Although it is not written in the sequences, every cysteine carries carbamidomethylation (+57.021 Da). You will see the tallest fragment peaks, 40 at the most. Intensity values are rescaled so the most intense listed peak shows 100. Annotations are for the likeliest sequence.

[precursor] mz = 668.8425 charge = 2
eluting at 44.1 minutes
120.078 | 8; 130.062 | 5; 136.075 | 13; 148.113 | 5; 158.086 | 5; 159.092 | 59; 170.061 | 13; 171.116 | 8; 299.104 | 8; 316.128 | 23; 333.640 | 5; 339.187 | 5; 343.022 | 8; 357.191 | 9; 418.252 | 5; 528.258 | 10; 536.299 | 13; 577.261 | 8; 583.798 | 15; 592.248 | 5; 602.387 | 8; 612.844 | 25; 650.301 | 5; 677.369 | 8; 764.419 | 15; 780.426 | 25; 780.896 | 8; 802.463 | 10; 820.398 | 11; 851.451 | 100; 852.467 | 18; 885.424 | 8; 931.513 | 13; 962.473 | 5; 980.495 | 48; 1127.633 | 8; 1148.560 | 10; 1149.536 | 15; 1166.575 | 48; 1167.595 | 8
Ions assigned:
y4: 536.30
y6 +LD: 764.42
y7 +S: 851.45
y8 +E: 980.50
y9 +W: 1166.58
y9²⁺: 583.80
b2 +GL: 171.12
b3 +W: 357.19
y8-H2O: 962.47
y9-H2O: 1148.56
y9-NH3: 1149.54
b3-H2O: 339.19
int(WE): 316.13
immonium W: 159.09
Best hit: GLWESLDEFLK
Confidence in the match: 99%
Mods: none
Formula: C63H93N13O19
Calculated monoisotopic mass: 1335.6711 Da
Error: -0.5 ppm
Explained intensity: 60%
Cleavages seen: 5 of 10
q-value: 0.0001
Protein: methionine S-methyltransferase (CEY00_Acc24285, A0A2R6Q1Q3)
Location: 5-15
Organism: Actinidia chinensis
Measured neutral mass: 1335.670 Da
Order not shown by the fragments: G1-L2, L6-D7, E8-K11

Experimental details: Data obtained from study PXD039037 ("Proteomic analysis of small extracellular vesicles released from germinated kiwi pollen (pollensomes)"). The origin of the sample is Actinidia chinensis. Experimental condition: material: extracellular vesicles from pollen; treatment: germinated pollen; medium: germination medium (10% sucrose, boric acid, calcium nitrate). Digestion: trypsin. Source instrument: TripleTOF 6600.